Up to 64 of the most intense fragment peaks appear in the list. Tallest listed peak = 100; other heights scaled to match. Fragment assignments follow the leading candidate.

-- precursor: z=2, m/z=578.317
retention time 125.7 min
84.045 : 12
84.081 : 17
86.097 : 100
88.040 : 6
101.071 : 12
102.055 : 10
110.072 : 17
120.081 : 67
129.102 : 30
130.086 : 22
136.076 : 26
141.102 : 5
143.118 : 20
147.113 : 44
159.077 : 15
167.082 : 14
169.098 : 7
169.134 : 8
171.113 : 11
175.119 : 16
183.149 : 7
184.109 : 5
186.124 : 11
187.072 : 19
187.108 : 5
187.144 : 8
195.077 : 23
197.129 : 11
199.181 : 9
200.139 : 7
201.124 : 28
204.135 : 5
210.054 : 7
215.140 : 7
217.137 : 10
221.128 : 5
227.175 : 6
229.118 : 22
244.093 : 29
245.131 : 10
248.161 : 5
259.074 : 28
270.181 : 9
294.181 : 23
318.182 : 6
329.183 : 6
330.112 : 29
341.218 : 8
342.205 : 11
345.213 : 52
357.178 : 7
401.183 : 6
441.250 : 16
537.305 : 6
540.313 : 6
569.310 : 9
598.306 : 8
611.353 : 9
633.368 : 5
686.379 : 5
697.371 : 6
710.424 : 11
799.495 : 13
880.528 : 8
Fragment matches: {"147.113": "y1 +K", "294.181": "y2 +F", "441.250": "y3 +F", "540.313": "y4 +V", "611.353": "y5 +A", "710.424": "y6 +V", "880.528": "y8 +AV", "129.102": "y1-H2O", "130.086": "y1-NH3", "259.074": "b2-NH3", "330.112": "b3-NH3", "598.306": "b6-H2O", "697.371": "b7-H2O", "101.071": "a1", "569.310": "precursor-H2O++", "270.181": "int. AVV", "318.182": "int. AVF", "341.218": "int. AVVA", "84.045": "immonium Q-NH3", "84.081": "immonium K-NH3", "120.081": "immonium F"}
Proposed sequence: QM[+15.9949]AVVAVFFK
P(correct): 0.99
Modifications: oxidation on M2
Theoretical neutral mass: 1154.6158 Da
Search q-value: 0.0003
Neutral mass: 1154.619 Da
Order not shown by the fragments: Q1-M2, A3-V4

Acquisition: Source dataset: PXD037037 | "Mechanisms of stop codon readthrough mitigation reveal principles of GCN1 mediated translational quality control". Species in the dataset: Caenorhabditis elegans and Homo sapiens. The proteins were cleaved with trypsin. Setup: Q Exactive HF, HCD.